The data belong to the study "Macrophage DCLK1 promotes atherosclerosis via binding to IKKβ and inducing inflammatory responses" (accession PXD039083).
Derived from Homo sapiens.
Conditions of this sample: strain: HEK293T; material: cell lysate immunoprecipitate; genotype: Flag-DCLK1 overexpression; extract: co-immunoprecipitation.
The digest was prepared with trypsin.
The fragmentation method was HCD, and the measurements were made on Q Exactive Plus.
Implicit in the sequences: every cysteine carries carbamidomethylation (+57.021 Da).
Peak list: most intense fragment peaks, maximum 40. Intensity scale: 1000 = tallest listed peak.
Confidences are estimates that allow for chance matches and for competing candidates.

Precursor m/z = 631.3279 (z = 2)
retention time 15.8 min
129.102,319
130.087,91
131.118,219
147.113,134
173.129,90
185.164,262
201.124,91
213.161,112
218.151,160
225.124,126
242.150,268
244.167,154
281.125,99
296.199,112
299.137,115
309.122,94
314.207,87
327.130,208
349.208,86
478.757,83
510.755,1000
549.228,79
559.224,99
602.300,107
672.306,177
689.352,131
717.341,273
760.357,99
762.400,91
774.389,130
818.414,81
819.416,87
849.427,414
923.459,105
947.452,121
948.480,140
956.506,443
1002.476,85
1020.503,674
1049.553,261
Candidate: LQPGDM(ox)AAITTK [good, 90%]
PTMs: oxidation on M6
Chemical formula: C53H92N14O19S
Mass error: +2.3 ppm
Matched intensity: 44%
Backbone bonds with an ion: 4 of 11
Protein: Superkiller complex protein 2 (SKIC2, Q15477)
Position in protein: 920-931
Peak identities: 129.102 -> y1-H2O | 130.087 -> y1-NH3 | 147.113 -> y1 | 225.124 -> b2-NH3 | 242.150 -> b2 | 349.208 -> y3 | 478.757 -> y10-CH4SO(2+) | 510.755 -> y10(2+) | 923.459 -> y9 | 956.506 -> y10-CH4SO | 1020.503 -> y10